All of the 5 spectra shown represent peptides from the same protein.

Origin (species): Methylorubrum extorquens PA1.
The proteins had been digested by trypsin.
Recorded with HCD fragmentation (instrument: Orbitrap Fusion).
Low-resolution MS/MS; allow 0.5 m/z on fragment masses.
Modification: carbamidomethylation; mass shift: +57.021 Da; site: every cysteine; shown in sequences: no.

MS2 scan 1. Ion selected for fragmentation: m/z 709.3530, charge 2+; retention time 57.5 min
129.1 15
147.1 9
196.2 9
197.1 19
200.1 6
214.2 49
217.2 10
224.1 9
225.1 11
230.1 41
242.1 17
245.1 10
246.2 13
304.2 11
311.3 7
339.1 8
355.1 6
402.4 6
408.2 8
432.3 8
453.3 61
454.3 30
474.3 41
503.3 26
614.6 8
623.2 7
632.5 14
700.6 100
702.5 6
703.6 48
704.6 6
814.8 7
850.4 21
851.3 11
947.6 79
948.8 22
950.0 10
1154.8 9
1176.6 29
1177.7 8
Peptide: QLGGDPFAEAGEVK (0.99)
Peak annotations:
147.1: y1
246.2: y2
432.3: y4
503.3: y5
632.5: y6
703.6: y7
850.4: y8
947.6: y9
474.3: y9++
1176.6: y12
242.1: b2
129.1: y1-H2O
224.1: b2-H2O
225.1: b2-NH3
339.1: b4-NH3
453.3: b5-H2O
214.2: a2
700.6: precursor-H2O++
704.6: y7 isotope
851.3: y8 isotope
948.8: y9 isotope
1177.7: y12 isotope

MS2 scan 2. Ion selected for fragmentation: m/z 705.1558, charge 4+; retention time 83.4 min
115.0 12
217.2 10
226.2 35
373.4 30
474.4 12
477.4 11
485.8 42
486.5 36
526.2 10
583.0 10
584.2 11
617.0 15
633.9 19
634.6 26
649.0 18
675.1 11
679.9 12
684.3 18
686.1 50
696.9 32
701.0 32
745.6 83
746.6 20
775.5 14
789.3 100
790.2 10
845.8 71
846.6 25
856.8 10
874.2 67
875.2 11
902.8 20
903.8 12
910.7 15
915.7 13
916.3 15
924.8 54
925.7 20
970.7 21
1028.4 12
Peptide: SQVDIRPVRDVTPLLGTPQPFQILK (0.99)
Peak annotations:
373.4: y3
745.6: y6
970.7: y8
485.8: y8++
584.2: b10++
684.3: b12++
789.3: b14++
845.8: b15++
874.2: b16++
924.8: b17++
617.0: b17+++
915.7: b17-H2O++
1028.4: b19-H2O++
675.1: y18+++ or b12-H2O++
701.0: precursor-H2O++++
746.6: y6 isotope

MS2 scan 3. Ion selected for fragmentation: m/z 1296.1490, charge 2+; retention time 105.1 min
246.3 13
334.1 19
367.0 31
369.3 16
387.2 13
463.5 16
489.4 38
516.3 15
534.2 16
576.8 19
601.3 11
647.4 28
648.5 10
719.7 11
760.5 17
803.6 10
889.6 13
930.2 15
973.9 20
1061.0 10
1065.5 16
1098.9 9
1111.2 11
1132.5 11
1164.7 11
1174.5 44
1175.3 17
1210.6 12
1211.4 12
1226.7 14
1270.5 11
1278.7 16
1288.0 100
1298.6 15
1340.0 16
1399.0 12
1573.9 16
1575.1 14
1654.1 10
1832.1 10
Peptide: EDFAALLEESFLQHEITEGSVVK (0.99)
Peak annotations:
246.3: y2
489.4: y5
719.7: y7
1226.7: y11
1340.0: y12
1573.9: y14
1832.1: y16
1065.5: y19++
1174.5: y21++
534.2: b5
647.4: b6
760.5: b7
889.6: b8
516.3: b5-H2O
648.5: b6 isotope
1575.1: y14 isotope

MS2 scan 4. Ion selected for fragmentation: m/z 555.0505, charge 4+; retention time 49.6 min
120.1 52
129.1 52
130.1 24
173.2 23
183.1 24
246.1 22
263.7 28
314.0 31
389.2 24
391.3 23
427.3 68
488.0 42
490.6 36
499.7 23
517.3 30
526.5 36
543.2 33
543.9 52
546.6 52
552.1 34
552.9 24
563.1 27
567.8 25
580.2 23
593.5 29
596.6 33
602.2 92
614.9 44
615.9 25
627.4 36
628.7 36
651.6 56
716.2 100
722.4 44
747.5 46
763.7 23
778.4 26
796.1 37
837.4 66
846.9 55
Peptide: KGQIVTCEVVEVKDSGLEVK (0.99)
Peak annotations:
246.1: y2
747.5: y7
602.2: y11++
651.6: y12++
716.2: y13++
796.1: y14++
846.9: y15++
427.3: b4
526.5: b5
263.7: b5++
627.4: b6
837.4: b15++
129.1: y1-H2O
488.0: y9++ or y4

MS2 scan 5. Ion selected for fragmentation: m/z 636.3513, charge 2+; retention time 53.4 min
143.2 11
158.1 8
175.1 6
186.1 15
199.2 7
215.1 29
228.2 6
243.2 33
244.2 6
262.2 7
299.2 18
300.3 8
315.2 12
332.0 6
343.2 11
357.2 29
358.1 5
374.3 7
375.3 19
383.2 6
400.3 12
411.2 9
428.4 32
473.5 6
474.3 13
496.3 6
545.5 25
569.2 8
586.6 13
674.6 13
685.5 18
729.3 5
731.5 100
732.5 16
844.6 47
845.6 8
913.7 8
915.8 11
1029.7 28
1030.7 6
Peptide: IENALGEAVISR (0.99)
Peak annotations:
262.2: y2
375.3: y3
474.3: y4
545.5: y5
674.6: y6
731.5: y7
844.6: y8
915.8: y9
1029.7: y10
243.2: b2
357.2: b3
428.4: b4
411.2: b4-NH3
400.3: a4
358.1: b3 isotope
732.5: y7 isotope
845.6: y8 isotope
1030.7: y10 isotope

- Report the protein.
  30S ribosomal protein S1 (rpsA, A0A1S1P200).

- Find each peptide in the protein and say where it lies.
  EDFAALLEESFLQHEITEGSVVK (13-35), IENALGEAVISR (85-96), SQVDIRPVRDVTPLLGTPQPFQILK (144-168), QLGGDPFAEAGEVK (445-458), KGQIVTCEVVEVKDSGLEVK (459-478).

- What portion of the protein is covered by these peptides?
  Sequence coverage is 16% (94 of 570 residues).